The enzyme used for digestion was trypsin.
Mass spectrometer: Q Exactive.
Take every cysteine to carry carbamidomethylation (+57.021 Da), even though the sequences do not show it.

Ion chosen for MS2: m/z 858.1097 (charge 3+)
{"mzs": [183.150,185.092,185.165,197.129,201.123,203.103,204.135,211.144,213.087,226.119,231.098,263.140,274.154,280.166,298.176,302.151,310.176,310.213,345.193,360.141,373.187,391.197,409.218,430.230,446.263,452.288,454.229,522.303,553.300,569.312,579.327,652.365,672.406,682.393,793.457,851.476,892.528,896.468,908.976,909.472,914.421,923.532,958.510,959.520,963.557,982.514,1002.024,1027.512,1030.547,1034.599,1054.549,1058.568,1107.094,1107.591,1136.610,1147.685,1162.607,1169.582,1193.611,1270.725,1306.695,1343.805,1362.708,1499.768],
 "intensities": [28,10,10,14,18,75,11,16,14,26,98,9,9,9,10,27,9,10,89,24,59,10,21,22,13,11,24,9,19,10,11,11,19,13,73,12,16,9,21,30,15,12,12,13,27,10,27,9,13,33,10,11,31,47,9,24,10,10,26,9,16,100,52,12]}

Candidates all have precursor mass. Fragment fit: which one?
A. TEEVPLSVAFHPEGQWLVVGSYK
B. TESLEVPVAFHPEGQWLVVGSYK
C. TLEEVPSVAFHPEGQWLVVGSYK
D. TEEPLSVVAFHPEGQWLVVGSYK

Selected: D, TEEPLSVVAFHPEGQWLVVGSYK. How many b and y ions match? 11 for A, 9 for B, 8 for C and 14 for D.

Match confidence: near certain, 99%
Peak identities:
mz,ion
203.103,a2
213.087,b2-H2O
231.098,b2
280.166,internal-PLS-H2O
298.176,internal-PLS
310.176,y2
360.141,b3
454.229,y4
553.300,y5
652.365,y6
908.976,y16++
909.472,y16++ 13C
958.510,y17++
1002.024,y18++
1058.568,y19++
1107.094,y20++
1107.591,y20++ 13C
1136.610,y10
1162.607,y21-H2O++
1362.708,y12
1499.768,y13
Likely interfering peptide: APGFPVLAAVPHIIEGK (2+, m/z 858.50): y2 204.135, b3 226.119, b4 373.187, y4 446.263, b6 569.312, b7 682.393, y7 793.457, y8 892.528, b10 923.532, y9 963.557, y10 1034.599, y11 1147.685, b13 1270.725, y13 1343.805